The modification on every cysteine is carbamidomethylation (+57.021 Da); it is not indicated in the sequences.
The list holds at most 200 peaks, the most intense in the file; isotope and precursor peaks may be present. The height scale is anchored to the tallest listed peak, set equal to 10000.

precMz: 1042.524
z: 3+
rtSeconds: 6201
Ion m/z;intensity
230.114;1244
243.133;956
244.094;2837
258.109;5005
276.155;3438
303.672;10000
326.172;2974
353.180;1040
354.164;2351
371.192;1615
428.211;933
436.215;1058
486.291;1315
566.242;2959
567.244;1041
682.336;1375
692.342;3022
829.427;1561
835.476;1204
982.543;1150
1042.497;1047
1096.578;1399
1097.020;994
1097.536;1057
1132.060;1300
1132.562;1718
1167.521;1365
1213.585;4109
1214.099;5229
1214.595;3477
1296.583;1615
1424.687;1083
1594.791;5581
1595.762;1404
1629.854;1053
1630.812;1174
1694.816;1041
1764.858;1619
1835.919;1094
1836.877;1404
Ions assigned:
mz,ion
230.114,a(2)
243.133,internal-EI
244.094,internal-AGD
258.109,b(2)
276.155,y(2)
353.180,b(3)-H2O
354.164,b(3)-NH3
371.192,b(3)
682.336,b(6)-H2O
692.342,y(6)
1132.060,y(23)^2
1132.562,y(23)^2 M+1
1167.521,y(11)
1213.585,y(24)^2
1296.583,y(12)
1424.687,y(13)
1594.791,y(15)
1764.858,y(17)
1835.919,y(18)
Rank 1: QEIETVYAGDIAAAVGLKETTTGDSLTDEK [90%]
Calculated mass: 3124.5299 Da
Intensity explained: 49%
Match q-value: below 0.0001
Organism: Streptococcus mutans

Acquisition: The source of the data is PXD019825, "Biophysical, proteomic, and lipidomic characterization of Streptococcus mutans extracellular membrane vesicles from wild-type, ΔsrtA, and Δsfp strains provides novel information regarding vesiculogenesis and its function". Sample source (organism): Streptococcus mutans serotype C. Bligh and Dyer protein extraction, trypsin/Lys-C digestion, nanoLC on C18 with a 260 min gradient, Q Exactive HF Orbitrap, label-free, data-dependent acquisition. Recorded for this sample: material: cytoplasmic membrane; medium: Terleckyj defined medium; genotype: wild type. Digest: trypsin. Acquisition instrument: Q Exactive HF.